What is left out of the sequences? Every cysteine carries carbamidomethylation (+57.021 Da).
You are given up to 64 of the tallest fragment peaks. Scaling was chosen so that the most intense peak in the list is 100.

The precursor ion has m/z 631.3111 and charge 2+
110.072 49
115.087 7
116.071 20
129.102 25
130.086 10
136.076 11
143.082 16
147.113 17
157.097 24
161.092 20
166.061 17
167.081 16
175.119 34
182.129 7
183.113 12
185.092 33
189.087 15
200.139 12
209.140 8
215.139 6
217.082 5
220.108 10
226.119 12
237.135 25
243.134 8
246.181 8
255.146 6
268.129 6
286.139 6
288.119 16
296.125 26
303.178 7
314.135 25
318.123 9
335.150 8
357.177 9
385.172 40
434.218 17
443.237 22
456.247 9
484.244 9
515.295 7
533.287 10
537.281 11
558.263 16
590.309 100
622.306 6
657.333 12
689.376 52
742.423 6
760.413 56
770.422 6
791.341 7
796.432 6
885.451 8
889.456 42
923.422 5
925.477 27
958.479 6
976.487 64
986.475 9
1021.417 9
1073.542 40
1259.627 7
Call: STPSEAVGVVCR - secure
Molecular formula: C51H88N16O19S
Calculated mass: 1260.6132 Da
Precursor error: -4.4 ppm
Intensity explained: 62%
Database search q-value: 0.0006
Neutral mass: 1260.608 Da
Stretches of unproven order: S1-T2
Fragment assignments: [(590.309, "y5"), (976.487, "y9"), (760.413, "y7"), (689.376, "y6"), (889.456, "y8"), (1073.542, "y10"), (385.172, "internal-PSEA"), (175.119, "y1"), (185.092, "internal-PS"), (296.125, "internal-PSE-H2O"), (129.102, "internal-VG-CO"), (314.135, "internal-PSE"), (157.097, "internal-VG"), (161.092, "a2"), (434.218, "y3"), (167.081, "internal-PS-H2O"), (288.119, "internal-SEA"), (189.087, "b2"), (533.287, "y4"), (318.123, "y2-NH3"), (484.244, "internal-PSEAV"), (357.177, "internal-EAVG"), (335.150, "y2"), (268.129, "b3-H2O"), (958.479, "y9-H2O"), (622.306, "prec-H2O^2+"), (286.139, "b3"), (217.082, "internal-SE")]

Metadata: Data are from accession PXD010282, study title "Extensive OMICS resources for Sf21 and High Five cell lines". The study covers Spodoptera frugiperda and Trichoplusia ni. Sample conditions: strain: Sf21; material: cells; extract: tryptic peptides, high pH reversed-phase prefractionated; method: MaxQuant Andromeda peak list, HCD FTMS. The sample was digested using trypsin. The software merged each recognised isotope cluster into one peak at charge 1.